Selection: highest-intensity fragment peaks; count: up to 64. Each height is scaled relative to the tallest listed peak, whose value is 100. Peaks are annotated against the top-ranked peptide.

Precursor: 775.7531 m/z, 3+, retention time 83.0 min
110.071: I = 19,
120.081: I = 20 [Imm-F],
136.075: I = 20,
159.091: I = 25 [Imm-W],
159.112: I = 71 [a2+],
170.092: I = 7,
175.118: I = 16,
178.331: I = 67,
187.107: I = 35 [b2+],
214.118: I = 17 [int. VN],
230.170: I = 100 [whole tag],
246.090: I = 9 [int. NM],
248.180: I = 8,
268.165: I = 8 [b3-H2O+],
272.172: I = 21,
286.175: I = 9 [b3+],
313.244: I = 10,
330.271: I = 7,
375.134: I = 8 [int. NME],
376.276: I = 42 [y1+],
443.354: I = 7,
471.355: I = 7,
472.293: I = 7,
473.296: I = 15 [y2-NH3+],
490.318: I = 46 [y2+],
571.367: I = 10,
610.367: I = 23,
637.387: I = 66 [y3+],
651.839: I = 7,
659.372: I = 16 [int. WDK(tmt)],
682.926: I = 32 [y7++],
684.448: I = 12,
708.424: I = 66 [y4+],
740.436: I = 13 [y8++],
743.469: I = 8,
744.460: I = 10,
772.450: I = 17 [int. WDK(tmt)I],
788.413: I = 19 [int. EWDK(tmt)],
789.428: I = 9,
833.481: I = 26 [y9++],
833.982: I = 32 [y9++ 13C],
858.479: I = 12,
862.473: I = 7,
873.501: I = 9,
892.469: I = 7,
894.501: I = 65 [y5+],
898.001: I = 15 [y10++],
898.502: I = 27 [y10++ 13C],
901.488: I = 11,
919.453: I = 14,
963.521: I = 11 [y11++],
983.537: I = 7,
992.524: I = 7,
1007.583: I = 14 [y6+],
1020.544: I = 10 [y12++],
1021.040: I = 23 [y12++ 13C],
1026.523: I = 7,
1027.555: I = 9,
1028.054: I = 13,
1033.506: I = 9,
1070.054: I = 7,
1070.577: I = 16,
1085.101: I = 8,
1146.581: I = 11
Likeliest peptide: SVVNMEWDK(tmt)IWAFNK(tmt) - 99%
Modified residues: a TMT 6/10/11-plex tag on K9 and a TMT 6/10/11-plex tag on K15
Elemental formula: C103[13C]8H167N23[15N]2O27S
Theoretical neutral mass: 2324.2393 Da
Intensity explained: 67%
Cleavages seen: 13 of 14
Species: Homo sapiens
Neutral mass: 2324.237 Da
Residues the ladder does not order: S1-V2

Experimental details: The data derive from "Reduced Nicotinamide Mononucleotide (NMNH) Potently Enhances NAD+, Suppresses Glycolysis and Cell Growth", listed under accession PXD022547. Organism(s): Homo sapiens. Conditions of this sample: material: cultured cells. The sample was digested using trypsin. Mass spectrometer: Orbitrap Fusion Lumos. Fragmentation method: HCD.